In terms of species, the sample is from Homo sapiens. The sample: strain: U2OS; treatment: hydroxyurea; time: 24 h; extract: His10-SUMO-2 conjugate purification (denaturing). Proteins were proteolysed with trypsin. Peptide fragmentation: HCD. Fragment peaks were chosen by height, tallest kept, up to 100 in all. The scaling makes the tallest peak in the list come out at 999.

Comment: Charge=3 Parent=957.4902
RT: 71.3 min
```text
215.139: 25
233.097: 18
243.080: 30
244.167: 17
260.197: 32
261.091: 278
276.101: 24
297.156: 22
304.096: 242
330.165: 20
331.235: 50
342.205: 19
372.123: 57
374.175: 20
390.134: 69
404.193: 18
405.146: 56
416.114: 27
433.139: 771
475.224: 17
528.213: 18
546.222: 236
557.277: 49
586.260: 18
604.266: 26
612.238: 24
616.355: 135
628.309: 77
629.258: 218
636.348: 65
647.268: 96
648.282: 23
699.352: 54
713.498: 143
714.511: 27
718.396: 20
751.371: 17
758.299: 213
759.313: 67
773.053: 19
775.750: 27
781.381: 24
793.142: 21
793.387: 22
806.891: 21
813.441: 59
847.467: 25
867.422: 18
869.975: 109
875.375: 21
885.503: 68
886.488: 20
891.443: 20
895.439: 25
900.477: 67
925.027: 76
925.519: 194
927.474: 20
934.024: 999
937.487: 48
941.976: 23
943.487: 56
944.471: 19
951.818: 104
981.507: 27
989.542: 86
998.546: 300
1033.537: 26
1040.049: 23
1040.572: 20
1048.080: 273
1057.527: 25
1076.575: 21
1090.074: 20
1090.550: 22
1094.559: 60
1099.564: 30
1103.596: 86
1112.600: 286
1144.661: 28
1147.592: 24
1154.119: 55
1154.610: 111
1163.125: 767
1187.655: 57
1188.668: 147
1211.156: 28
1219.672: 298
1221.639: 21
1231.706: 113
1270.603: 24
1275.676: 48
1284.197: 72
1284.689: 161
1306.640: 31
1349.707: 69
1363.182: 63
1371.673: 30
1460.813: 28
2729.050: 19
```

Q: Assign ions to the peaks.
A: 260.197 -> y2, 331.235 -> y3, 713.498 -> y6, 1144.661 -> y10, 1231.706 -> y11, 616.355 -> y11++, 885.503 -> y16++, 934.024 -> y17++, 998.546 -> y18++, 1048.080 -> y19++, 1112.600 -> y20++, 1163.125 -> y21++, 1219.672 -> y22++, 813.441 -> y22+++, 1284.197 -> y23++, 1349.707 -> y24++, 304.096 -> b2, 433.139 -> b3, 546.222 -> b4, 647.268 -> b5, 875.375 -> b7, 925.027 -> y17-H2O++, 925.519 -> y17-NH3++, 989.542 -> y18-H2O++, 1103.596 -> y20-H2O++, 1154.119 -> y21-H2O++, 1154.610 -> y21-NH3++, 1211.156 -> y22-NH3++, 1275.676 -> y23-NH3++, 528.213 -> b4-H2O, 629.258 -> b5-H2O, 758.299 -> b6-H2O, 276.101 -> a2, 405.146 -> a3, 951.818 -> parent-NH3+++, 215.139 -> int IT, 233.097 -> int ME-CO, 243.080 -> int ME-H2O, 261.091 -> int ME, 330.165 -> int TEV, 374.175 -> int MEI, 475.224 -> int MEIT, 636.348 -> int PPGRLD, 1284.689 -> y23++ 13C

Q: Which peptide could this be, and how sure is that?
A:
- (carb)-EMEITEVEPPGRLDSSTQDRLIALK: 99%